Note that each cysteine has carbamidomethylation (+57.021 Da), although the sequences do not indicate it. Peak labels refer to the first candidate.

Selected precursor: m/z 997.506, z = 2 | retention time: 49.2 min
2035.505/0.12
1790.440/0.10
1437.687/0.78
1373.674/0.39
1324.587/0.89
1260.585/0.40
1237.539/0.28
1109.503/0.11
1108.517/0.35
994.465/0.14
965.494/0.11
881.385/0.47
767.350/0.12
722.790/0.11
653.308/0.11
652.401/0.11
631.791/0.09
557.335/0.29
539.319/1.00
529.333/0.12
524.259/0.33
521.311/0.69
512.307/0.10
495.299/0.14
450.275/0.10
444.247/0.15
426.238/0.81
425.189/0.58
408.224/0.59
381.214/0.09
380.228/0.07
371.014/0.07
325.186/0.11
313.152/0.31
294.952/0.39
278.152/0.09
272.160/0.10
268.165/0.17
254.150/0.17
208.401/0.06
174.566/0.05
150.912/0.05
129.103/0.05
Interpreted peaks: y1-H2O+ at 129.103, b3-H2O+ at 254.150, b3+ at 272.160, y2+ at 278.152, b4-H2O+ at 325.186, y3+ at 425.189, b5-H2O+ at 426.238, b5+ at 444.247, y4+ at 524.259, a6+ at 529.333, b6-H2O+ at 539.319, b6+ at 557.335, b7-H2O+ at 652.401, y5+ at 653.308, y6+ at 767.350, y7+ at 881.385, y8+ at 994.465, y9+ at 1108.517, y10+ at 1237.539, y11-CH4SO+ at 1260.585, y11+ at 1324.587, y12-CH4SO+ at 1373.674, y12+ at 1437.687
Best match: LGTATIISENLNNEVM[Oxidation]MK
Posterior probability: 0.75
Other candidates: LGTATIISENLNNEVMM[Oxidation]K [0.20]
Same sequence; the site is what is uncertain.
Source protein: Rab11 family-interacting protein 1 (RAB11FIP1, Q6WKZ4)
Protein positions: 1194-1211
Neutral mass: 1992.997 Da

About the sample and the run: The biological source of the sample is Homo sapiens. The peptide ions were fragmented by HCD.